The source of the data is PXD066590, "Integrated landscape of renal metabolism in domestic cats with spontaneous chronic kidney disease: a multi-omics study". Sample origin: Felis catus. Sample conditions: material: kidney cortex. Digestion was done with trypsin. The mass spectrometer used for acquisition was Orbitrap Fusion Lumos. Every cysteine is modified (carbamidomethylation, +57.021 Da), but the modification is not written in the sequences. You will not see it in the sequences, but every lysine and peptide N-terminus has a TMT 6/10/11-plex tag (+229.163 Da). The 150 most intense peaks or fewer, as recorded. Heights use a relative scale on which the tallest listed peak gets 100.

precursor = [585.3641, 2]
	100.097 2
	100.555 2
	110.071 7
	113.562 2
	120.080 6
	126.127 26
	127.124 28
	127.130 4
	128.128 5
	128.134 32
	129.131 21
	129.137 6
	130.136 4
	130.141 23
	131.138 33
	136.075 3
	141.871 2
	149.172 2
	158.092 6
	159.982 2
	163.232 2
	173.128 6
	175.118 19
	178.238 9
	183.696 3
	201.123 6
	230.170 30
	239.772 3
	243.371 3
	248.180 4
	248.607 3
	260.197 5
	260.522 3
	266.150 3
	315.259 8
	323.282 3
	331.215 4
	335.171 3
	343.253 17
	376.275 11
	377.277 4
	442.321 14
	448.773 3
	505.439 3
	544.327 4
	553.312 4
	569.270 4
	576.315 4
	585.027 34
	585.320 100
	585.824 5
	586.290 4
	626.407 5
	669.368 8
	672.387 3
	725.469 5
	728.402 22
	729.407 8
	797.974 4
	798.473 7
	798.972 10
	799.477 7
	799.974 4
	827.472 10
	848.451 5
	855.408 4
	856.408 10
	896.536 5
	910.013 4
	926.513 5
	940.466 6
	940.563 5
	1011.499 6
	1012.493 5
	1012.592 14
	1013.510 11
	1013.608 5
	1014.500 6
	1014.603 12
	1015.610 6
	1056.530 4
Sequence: LVPSVNGVR
Estimated confidence: firm, 99%
Modified residues: only the fixed ones
Formula: C49[13C]4H93N14[15N]O14
Calculated mass: 1168.7131 Da
Precursor error: +0.5 ppm
Explained intensity: 44%
Backbone bonds with an ion: 6 of 8
Protein match: C-1-tetrahydrofolate synthase, cytoplasmic (MTHFD1, A0ABI8A560)
Position in protein: 479-487
Organism: Felis catus
Order taken from the database: P3-S4, N6-G7
Annotation: 175.118 -> y1 +R | 728.402 -> y7 | 827.472 -> y8 +V | 343.253 -> b1 +L | 442.321 -> b2 +V | 626.407 -> b4 +PS | 725.469 -> b5 +V | 896.536 -> b7 +NG | 158.092 -> y1-NH3 | 315.259 -> a1 | 230.170 -> intact tag | 126.127 -> reporter ion | 127.124 -> reporter ion | 127.130 -> reporter ion | 128.128 -> reporter ion | 128.134 -> reporter ion | 129.131 -> reporter ion | 129.137 -> reporter ion | 130.136 -> reporter ion | 130.141 -> reporter ion | 131.138 -> reporter ion | 729.407 -> y7 13C